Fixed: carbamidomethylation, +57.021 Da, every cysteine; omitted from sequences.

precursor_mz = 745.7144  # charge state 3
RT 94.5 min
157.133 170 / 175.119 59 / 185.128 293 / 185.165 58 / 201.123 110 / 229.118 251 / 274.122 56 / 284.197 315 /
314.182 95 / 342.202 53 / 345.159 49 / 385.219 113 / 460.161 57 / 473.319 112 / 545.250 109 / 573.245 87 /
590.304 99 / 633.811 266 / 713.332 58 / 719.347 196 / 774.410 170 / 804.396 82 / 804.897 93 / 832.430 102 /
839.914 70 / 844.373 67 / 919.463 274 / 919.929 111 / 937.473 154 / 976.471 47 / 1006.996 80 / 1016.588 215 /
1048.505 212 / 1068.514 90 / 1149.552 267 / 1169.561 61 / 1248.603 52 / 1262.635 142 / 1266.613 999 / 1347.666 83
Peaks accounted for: 157.133 = a2; 175.119 = y1; 185.128 = b2; 274.122 = int. IC; 284.197 = b3; 345.159 = int. ICA; 473.319 = y4; 633.811 = y11++; 774.410 = y7; 804.396 = y16++; 804.897 = y16++ iso1; 839.914 = y17++; 919.463 = y8-H2O; 919.929 = y18++; 937.473 = y8; 976.471 = y19++; 1068.514 = y9; 1169.561 = y10; 1248.603 = y11-H2O; 1266.613 = y11
Match: AIVICAGGGGIPTMYGEDGKLR (confidence 0.99)
Modified residues: only the fixed ones; Formula: C96H159N27O30S2; Error: +1.2 ppm; Share of listed intensity explained: 59%; Bond coverage: 12 of 21; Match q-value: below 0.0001; Precursor neutral mass: 2234.121 Da; Stretches of unproven order: A1-I2, G7-I11, G16-D18, G19-L21

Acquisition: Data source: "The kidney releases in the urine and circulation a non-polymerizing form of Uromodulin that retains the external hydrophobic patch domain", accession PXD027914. Recorded for this sample: organism: Homo sapiens; method: Orbitrap Fusion Lumos, trypsin digest, EThcD. Peptides were produced with trypsin as the protease. MS2 fragmentation method: HCD.